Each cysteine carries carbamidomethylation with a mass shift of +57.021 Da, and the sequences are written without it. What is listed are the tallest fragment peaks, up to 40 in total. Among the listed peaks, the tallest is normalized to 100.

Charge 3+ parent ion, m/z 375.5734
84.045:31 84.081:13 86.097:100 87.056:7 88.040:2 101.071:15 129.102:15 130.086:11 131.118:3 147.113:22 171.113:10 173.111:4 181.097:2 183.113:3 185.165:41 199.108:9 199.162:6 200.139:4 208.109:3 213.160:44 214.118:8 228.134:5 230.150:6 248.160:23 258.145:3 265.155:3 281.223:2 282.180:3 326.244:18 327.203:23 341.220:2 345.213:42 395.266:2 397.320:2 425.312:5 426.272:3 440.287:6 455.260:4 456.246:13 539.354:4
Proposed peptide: LVIVNLQPTK
Confidence in the match: 99%
Not ruled out: none
PTMs: none
Bond coverage: 7 of 9
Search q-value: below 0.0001
Organism: Homo sapiens
Neutral mass: 1123.698 Da
Order taken from the database: L1-V2, L6-Q7
Marked peaks: 84.045: imm. Q-17; 84.081: imm. K-17; 86.097: imm. L/I; 87.056: imm. N; 101.071: imm. Q; 129.102: y1-18; 130.086: y1-17; 147.113: y1; 171.113: int. PT-28; 173.111: y3^2; 181.097: int. PT-18; 185.165: a2; 199.108: int. PT; 213.160: b2; 214.118: int. VN; 228.134: y4-18^2; 230.150: y2-18; 248.160: y2; 326.244: b3; 327.203: y3-18; 345.213: y3; 397.320: a4; 425.312: b4; 426.272: int. VIVN; 440.287: int. IVNL; 455.260: y4-18; 456.246: y4-17; 539.354: b5

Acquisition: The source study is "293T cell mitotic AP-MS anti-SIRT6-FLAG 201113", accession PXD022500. The sample under study is from Homo sapiens. Paclitaxel-arrested 293T cells lysed, anti-FLAG immunoprecipitation, SDS-PAGE, in-gel tryptic digestion; nano-LC C18 120 min gradient, Q Exactive HF-X DDA, ion trap CID MS/MS; Sequest HT/Proteome Discoverer and SAINT scoring. Sample conditions: strain: HEK293T; material: cells; treatment: paclitaxel (mitotic arrest); time: mitosis; medium: DMEM with 10% fetal bovine serum; extract: anti-FLAG immunoprecipitation, in-gel digest. The proteins were cleaved with trypsin. Ion dissociation was performed by HCD.